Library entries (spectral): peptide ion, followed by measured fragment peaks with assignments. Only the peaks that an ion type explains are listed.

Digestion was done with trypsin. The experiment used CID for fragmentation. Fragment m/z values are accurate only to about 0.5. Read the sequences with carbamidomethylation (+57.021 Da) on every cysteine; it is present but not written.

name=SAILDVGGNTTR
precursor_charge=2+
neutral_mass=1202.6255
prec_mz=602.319
|m/z|Abund|annotation|
|:-:|:-:|:-:|
|272.13|6.12|b3|
|385.24|10.94|b4|
|466.71|6.43|y9++|
|482.27|12.24|b5-H2O|
|491.07|5.44|y4|
|500.21|11.45|b5|
|523.23|15.06|y10++|
|548.20|22.90|y5|
|549.15|10.09|y5 iso1|
|581.38|22.33|b6-H2O|
|582.35|6.10|b6-H2O iso1|
|588.30|5.68|y6-NH3|
|593.55|100.00|precursor-H2O++|
|656.32|12.18|b7|
|704.33|17.07|y7|
|705.33|10.01|y7 iso1|
|819.40|27.27|y8|
|820.33|9.35|y8 iso1|
|932.51|18.59|y9|
|933.55|6.60|y9 iso1|
//
Confidence in the match: 99%

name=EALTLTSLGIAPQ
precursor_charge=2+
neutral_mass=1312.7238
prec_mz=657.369
|m/z|Abund|annotation|
|:-:|:-:|:-:|
|244.08|43.36|y2|
|315.13|83.30|y3|
|528.35|28.60|b5|
|611.37|21.68|b6-H2O|
|629.40|59.82|b6|
|648.06|72.47|precursor-H2O++|
|685.22|39.03|y7|
|786.28|22.27|y8|
|829.43|27.17|b8|
|999.55|100.00|b10|
|1000.52|61.77|y10|
|1070.54|64.64|b11|
|1071.58|15.30|b11 iso1|
//
Confidence in the match: 99%